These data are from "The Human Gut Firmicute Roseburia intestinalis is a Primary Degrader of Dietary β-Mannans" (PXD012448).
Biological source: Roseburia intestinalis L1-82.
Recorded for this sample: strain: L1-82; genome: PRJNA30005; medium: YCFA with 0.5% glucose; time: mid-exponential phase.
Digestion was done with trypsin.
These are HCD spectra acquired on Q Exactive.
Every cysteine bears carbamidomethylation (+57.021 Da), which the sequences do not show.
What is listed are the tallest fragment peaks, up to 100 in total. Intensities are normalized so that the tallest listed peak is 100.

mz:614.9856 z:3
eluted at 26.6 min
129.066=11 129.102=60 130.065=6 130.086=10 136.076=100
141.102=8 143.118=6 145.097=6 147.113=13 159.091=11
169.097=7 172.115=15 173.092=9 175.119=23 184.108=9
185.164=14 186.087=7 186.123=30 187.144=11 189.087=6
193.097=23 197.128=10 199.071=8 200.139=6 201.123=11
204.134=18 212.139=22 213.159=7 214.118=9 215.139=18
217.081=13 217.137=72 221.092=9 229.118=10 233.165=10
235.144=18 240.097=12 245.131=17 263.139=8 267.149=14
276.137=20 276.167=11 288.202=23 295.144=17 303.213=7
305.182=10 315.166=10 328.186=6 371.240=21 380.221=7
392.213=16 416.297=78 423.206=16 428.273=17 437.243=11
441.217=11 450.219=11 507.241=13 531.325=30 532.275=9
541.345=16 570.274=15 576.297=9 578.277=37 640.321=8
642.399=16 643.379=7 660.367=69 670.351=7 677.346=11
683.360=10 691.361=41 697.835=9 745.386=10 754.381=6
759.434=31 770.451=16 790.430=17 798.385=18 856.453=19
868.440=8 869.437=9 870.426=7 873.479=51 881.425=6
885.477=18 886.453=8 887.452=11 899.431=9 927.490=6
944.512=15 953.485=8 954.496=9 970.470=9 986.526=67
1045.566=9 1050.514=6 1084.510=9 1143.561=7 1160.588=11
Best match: M(ox)KFFIDTANVEDIRK
Estimated confidence: 0.99
Molecular formula: C82H131N21O25S
Calculated mass: 1841.9346 Da
Explained intensity: 36%
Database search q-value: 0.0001
Protein match: Probable transaldolase (fsa, C7GDM0)
Position in protein: 1-15
Neutral mass: 1841.935 Da
Fragment assignments: y1-H2O (129.102), y1-NH3 (130.086), y1 (147.113), y3-NH3++ (200.139), b2-CH4SO (212.139), b2 (276.137), y2 (303.213), y6++ (380.221), y3 (416.297), b3 (423.206), y7++ (437.243), b7-H2O++ (441.217), b7++ (450.219), y4 (531.325), b4 (570.274), y5 (660.367), b5 (683.360), y6 (759.434), b6 (798.385), y7-NH3 (856.453), y7 (873.479), b7-H2O (881.425), b7 (899.431), y8-NH3 (927.490), y8 (944.512), b8 (970.470), y9 (1045.566), b9 (1084.510), y10-NH3 (1143.561), y10 (1160.588)